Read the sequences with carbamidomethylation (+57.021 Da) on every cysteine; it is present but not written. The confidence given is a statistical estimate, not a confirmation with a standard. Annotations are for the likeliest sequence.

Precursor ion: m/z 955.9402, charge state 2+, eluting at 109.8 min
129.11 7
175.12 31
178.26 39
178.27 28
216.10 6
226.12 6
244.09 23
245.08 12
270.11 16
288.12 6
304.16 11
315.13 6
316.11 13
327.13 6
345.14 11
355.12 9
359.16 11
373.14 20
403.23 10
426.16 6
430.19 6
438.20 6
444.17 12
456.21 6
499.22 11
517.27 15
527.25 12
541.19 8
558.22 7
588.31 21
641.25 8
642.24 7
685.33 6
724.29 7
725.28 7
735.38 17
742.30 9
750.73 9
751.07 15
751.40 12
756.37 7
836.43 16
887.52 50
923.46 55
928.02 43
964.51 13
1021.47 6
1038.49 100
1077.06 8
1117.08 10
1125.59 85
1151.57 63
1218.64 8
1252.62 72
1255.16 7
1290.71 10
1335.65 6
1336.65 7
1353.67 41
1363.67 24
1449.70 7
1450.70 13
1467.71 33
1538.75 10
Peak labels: y1 +R (175.12) | y2 +E (304.16) | y3 +V (403.23) | y4 +N (517.27) | y5 +A (588.31) | y6 +F (735.38) | y7 +T (836.43) | y8 +S (923.46) | y9 +D (1038.49) | y10 +I (1151.57) | y11 +T (1252.62) | y12 +T (1353.67) | y13 +N (1467.71) | y14 +A (1538.75) | b3 +AGD (244.09) | b4 +E (373.14) | b5 +A (444.17) | b6 +N (558.22) | y12-H2O (1335.65) | y12-NH3 (1336.65) | y13-H2O (1449.70) | y13-NH3 (1450.70) | b4-H2O (355.12) | b5-H2O (426.16) | b6-NH3 (541.19) | b7-H2O (641.25) | b7-NH3 (642.24) | b8-H2O (742.30) | a3 (216.10) | a4 (345.14) | int(DE) (245.08) | int(EAN) (315.13) | int(DEA) (316.11)
Interpretation: AGDEANTTIDSTFANVER (almost certain, 99%)
Modified residues: none
Calculated mass: 1909.8654 Da
Mass error: +0.3 ppm
Explained intensity: 58%
Bonds covered: 15 of 17
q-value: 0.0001
Protein match: Hypothetical conserved protein (RHE_CH02340, Q2K7R6)
Residues: 1950-1967
Species: Rhizobium etli
Neutral mass: 1909.866 Da
Residues the ladder does not order: A1-D3

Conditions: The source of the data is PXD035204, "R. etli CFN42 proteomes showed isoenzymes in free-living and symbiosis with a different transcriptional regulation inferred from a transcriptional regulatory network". Sample organism: Rhizobium etli CFN 42. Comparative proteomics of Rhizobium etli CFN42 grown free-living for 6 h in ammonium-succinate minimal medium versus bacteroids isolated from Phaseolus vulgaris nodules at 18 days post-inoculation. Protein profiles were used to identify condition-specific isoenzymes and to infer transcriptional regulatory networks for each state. Recorded for this sample: strain: CFN42; material: free-living cells; setting: free-living culture; time: 6 h growth; medium: minimal medium with ammonium chloride and succinate. The protein sample was treated with trypsin for digestion. Acquired on LTQ with HCD.